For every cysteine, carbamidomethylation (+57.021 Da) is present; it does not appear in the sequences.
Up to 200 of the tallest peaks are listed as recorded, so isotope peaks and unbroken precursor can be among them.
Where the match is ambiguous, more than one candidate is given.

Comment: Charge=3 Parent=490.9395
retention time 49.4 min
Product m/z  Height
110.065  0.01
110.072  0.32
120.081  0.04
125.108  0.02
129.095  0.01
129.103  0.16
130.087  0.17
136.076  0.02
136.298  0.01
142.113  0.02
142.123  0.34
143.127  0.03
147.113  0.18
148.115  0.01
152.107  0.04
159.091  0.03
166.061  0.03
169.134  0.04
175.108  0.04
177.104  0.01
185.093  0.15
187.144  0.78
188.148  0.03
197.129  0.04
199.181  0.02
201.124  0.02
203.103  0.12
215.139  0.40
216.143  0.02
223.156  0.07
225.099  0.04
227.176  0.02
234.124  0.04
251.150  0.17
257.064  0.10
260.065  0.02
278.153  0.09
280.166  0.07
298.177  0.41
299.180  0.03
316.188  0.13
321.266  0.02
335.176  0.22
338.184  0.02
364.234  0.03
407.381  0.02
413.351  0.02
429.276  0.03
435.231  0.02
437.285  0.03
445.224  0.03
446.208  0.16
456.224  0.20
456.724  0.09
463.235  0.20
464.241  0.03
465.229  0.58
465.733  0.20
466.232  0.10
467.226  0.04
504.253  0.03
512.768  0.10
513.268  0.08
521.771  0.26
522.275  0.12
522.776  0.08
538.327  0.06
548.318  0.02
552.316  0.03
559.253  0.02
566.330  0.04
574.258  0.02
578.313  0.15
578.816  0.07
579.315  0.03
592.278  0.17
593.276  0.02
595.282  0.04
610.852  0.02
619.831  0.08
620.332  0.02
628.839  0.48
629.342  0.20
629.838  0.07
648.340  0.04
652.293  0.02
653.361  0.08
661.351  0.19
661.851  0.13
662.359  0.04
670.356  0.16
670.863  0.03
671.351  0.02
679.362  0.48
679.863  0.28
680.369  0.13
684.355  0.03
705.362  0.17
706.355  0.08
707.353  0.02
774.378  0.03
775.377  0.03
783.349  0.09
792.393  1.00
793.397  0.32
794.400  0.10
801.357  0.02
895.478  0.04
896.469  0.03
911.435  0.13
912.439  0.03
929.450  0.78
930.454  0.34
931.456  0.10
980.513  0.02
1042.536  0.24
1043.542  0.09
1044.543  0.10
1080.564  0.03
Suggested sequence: ITTLLHSLEQGMK
Estimated confidence: very strong
Calculated mass: 1469.7912 Da
Share of listed intensity explained: 84%
Residues whose order the peaks leave open: none
Explained peaks:
- immonium H, 110.072
- y1-18, 129.103
- y1-17, 130.087
- y1, 147.113
- y1 iso1, 148.115
- internal-TT-28, 175.108
- internal-TT-18, 185.093
- a2, 187.144
- a2 iso1, 188.148
- b2-18, 197.129
- internal-LL-28, 199.181
- internal-SL, 201.124
- internal-TT, 203.103
- b2, 215.139
- b2 iso1, 216.143
- internal-LH-28, 223.156
- internal-HS, 225.099
- internal-LL, 227.176
- internal-LH, 251.150
- y2, 278.153
- b3-18, 298.177
- b3-18 iso1, 299.180
- b3, 316.188
- y3, 335.176
- internal-LHS, 338.184
- internal-LLH, 364.234
- b4, 429.276
- y4-18, 445.224
- y4-17, 446.208
- y8-18(2+), 456.224
- y8-18(2+) iso1, 456.724
- y4, 463.235
- y4 iso1, 464.241
- y8(2+), 465.229
- y8(2+) iso1, 465.733
- y8(2+) iso2, 466.232
- internal-HSLE, 467.226
- y9-18(2+), 512.768
- y9-18(2+) iso1, 513.268
- y9(2+), 521.771
- y9(2+) iso1, 522.275
- y9(2+) iso2, 522.776
- y10(2+), 578.313
- y10(2+) iso1, 578.816
- y10(2+) iso2, 579.315
- y5, 592.278
- y11-18(2+), 619.831
- y11-18(2+) iso1, 620.332
- y11(2+), 628.839
- y11(2+) iso1, 629.342
- y11(2+) iso2, 629.838
- y12-18(2+), 670.356
- y12-18(2+) iso1, 670.863
- y12(2+), 679.362
- y12(2+) iso1, 679.863
- y12(2+) iso2, 680.369
- y6, 705.362
- y7-18, 774.378
- y7-18 iso1, 775.377
- y7, 792.393
- y7 iso1, 793.397
- y7 iso2, 794.400
- y8-18, 911.435
- y8-18 iso1, 912.439
- y8, 929.450
- y8 iso1, 930.454
- y8 iso2, 931.456
- y9, 1042.536
- y9 iso1, 1043.542
- y9 iso2, 1044.543

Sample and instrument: This one is from Homo sapiens. Fragmentation mode: HCD.